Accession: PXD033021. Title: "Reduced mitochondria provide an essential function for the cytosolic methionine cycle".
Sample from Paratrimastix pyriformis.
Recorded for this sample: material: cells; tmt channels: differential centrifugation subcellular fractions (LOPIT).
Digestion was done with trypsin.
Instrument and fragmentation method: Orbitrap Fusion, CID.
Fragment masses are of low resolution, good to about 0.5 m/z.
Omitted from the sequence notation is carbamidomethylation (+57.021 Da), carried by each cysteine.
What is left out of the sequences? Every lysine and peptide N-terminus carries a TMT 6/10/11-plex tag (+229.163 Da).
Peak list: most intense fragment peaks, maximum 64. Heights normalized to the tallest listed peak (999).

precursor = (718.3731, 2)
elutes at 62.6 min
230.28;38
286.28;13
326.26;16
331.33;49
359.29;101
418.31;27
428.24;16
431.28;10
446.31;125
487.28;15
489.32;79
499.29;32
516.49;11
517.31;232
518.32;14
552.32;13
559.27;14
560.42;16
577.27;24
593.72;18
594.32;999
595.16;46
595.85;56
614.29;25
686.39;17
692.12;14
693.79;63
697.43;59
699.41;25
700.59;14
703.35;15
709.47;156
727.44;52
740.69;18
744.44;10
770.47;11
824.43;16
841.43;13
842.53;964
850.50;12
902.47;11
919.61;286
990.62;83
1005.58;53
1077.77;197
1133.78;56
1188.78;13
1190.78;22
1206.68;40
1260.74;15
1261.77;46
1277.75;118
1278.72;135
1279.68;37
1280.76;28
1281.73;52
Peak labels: 594.32 y5+, 919.61 y8+, 990.62 y9+, 1077.77 y10+, 359.29 b1+, 446.31 b2+, 517.31 b3+, 614.29 b4+, 727.44 b5+, 842.53 b6+, 1005.58 b7+, 1133.78 b8+, 1190.78 b9+, 1261.77 b10+, 577.27 y5-NH3+, 499.29 b3-H2O+, 331.33 a1+, 418.31 a2+, 489.32 a3+, 699.41 a5+, 518.32 b3+ M+1, 595.16 y5+ M+1
Best match: ESAPIDYQGAR
P(correct): 99%
PTMs: only the fixed ones
Formula: C59[13C]4H99N16[15N]O21
Calculated monoisotopic mass: 1434.7306 Da
Explained intensity: 76%
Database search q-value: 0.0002
Protein match: PDI protein A prpA (PAPYR_5356, A0ABQ8UHW5)
Organism: Paratrimastix pyriformis
Neutral mass: 1434.732 Da
Residues the ladder does not order: none